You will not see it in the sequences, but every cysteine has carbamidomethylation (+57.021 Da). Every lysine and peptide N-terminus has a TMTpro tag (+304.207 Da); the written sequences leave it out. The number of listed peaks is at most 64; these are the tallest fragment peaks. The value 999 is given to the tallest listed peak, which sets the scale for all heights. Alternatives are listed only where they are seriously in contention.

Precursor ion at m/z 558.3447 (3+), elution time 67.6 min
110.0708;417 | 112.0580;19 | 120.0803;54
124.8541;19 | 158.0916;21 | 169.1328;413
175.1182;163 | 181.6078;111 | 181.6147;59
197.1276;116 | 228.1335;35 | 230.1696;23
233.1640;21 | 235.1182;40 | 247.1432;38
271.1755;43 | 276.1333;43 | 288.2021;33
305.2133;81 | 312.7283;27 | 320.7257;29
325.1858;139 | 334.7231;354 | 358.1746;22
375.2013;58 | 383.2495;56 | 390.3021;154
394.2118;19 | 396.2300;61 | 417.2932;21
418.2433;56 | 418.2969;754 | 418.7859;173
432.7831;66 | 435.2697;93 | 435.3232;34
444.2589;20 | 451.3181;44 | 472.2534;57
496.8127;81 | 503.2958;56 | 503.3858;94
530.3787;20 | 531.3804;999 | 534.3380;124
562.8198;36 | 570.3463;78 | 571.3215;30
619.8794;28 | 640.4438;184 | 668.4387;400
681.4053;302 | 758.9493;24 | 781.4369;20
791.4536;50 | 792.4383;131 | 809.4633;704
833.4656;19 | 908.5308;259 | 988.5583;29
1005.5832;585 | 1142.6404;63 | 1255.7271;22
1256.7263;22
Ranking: {"LIHPVQFVFLR": "99%"}
Modified residues: only the fixed ones; Monoisotopic mass: 1672.0149 Da; Precursor error: -1.6 ppm; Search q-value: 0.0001; From protein: GDP-Man:Man(3)GlcNAc(2)-PP-Dol alpha-1,2-mannosyltransferase (ALG11, Q2TAA5); Location: 124-134; Taxon: Homo sapiens; Observed mass: 1672.012 Da; Order not shown by the fragments: none
Peak identities:
| m/z | ion |
|---|---|
| 175.1182 | y1 |
| 288.2021 | y2 |
| 435.2697 | y3 |
| 534.3380 | y4 |
| 681.4053 | y5 |
| 809.4633 | y6 |
| 908.5308 | y7 |
| 1005.5832 | y8 |
| 503.2958 | y8++ |
| 1142.6404 | y9 |
| 1255.7271 | y10 |
| 418.2969 | b1 |
| 531.3804 | b2 |
| 668.4387 | b3 |
| 334.7231 | b3++ |
| 383.2495 | b4++ |
| 432.7831 | b5++ |
| 496.8127 | b6++ |
| 570.3463 | b7++ |
| 619.8794 | b8++ |
| 158.0916 | y1-NH3 |
| 271.1755 | y2-NH3 |
| 418.2433 | y3-NH3 |
| 792.4383 | y6-NH3 |
| 988.5583 | y8-NH3 |
| 390.3021 | a1 |
| 503.3858 | a2 |
| 640.4438 | a3 |
| 169.1328 | internal PV-CO |
| 197.1276 | internal PV |
| 228.1335 | internal VQ |
| 235.1182 | internal HP |
| 247.1432 | internal FV |
| 276.1333 | internal QF |
| 325.1858 | internal PVQ |
| 375.2013 | internal VQF |
| 394.2118 | internal FVF |
| 472.2534 | internal PVQF |
| 571.3215 | internal PVQFV |
| 110.0708 | H immonium |
| 120.0803 | F immonium |
| 305.2133 | whole tag |
| 1256.7263 | y10 13C |

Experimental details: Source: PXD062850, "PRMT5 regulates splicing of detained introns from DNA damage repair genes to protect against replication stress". Sample source (organism): Homo sapiens. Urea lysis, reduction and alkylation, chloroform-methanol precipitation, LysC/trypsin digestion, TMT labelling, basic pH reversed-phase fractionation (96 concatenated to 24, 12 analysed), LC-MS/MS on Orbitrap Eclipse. Conditions of this sample: material: Merkel cell carcinoma cells. Digestion: trypsin. Measured on Orbitrap Eclipse (HCD).